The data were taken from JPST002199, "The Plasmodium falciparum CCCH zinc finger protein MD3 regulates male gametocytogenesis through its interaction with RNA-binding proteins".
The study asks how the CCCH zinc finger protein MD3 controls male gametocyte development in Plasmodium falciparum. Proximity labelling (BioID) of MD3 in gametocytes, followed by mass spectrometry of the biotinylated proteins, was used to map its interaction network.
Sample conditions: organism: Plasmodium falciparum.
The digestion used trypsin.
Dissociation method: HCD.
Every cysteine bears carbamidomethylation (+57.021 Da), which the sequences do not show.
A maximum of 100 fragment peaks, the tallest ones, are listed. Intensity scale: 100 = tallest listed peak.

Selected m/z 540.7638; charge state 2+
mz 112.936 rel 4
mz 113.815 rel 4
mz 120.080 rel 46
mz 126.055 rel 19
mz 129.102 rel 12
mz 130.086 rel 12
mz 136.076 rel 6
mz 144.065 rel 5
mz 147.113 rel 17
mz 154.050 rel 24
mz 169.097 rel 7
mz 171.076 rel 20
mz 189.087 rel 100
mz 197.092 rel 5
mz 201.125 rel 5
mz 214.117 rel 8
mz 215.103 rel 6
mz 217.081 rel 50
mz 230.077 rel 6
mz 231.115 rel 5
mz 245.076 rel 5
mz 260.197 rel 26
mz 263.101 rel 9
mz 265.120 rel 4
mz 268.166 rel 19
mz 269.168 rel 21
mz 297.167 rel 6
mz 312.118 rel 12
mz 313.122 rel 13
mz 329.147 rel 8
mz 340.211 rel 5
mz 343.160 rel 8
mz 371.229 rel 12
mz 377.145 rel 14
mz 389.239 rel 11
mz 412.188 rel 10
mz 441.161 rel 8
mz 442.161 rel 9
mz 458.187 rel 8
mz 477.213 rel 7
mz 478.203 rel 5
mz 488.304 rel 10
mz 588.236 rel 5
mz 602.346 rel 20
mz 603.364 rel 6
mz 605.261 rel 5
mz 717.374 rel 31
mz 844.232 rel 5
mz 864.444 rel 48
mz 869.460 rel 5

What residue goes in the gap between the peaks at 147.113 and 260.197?
Difference 113.084, in line with leucine or isoleucine (L/I) (residue mass 113.084).

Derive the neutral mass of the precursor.
M = (m/z − 1.00728) × 2 = 1079.513 Da.

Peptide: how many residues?
The peptide is 9 residues long.

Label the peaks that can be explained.
y1 147.113
y2 260.197
y3 389.239
y4 488.304
y5 602.346
y6 717.374
y7 864.444
b2 217.081
y1-H2O 129.102
y1-NH3 130.086
y3-H2O 371.229
a2 189.087
int. NV 214.117
int. DN 230.077
int. FD 263.101
int. DNV 329.147
int. NVE 343.160
int. FDN 377.145
int. DNVE 458.187
imm(F) 120.080

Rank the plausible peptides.
SEFDNVELK (99%)